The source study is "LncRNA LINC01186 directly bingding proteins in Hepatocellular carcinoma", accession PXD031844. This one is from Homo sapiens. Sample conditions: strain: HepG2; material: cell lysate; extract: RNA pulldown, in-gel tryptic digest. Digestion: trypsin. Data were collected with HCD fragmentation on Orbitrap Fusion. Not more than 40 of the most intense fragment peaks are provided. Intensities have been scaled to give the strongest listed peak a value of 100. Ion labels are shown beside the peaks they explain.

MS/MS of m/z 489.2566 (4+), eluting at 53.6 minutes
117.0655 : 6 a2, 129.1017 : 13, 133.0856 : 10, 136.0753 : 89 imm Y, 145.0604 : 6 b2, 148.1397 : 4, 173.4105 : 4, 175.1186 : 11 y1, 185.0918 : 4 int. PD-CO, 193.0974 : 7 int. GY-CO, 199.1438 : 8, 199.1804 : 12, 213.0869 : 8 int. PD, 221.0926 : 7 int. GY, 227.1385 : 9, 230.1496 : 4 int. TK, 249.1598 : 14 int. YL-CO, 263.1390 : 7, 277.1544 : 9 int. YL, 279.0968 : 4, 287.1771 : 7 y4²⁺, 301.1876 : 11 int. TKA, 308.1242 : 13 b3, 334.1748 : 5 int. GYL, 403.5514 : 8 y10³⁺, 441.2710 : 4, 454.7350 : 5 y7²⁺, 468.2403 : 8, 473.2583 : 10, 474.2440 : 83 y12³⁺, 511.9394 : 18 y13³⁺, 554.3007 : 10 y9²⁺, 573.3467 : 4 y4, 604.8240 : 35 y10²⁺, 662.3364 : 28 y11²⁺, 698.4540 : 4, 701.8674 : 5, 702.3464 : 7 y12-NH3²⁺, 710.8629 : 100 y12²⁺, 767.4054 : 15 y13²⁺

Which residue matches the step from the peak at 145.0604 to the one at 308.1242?
It works out to 163.0638, which fits tyrosine (Y) (residue mass 163.0633).

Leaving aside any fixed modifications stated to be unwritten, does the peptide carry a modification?
No, nothing to report.

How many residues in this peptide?
The peptide has 17 residues.

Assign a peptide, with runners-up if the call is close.
SGYLLPDTKAYGDRIER (prob. 0.99)

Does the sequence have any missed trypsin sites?
2; cleavage was missed after K9 and R14.

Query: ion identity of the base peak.
m/z 710.8629 is assigned as y12²⁺, that is, the last 12 residues (PDTKAYGDRIER), charge 2+.

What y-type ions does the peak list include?
y1, y4, y7, y9, y10, y11, y12 and y13.

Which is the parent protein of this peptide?
Endoplasmin (HSP90B1, P14625), residues 725 to 741.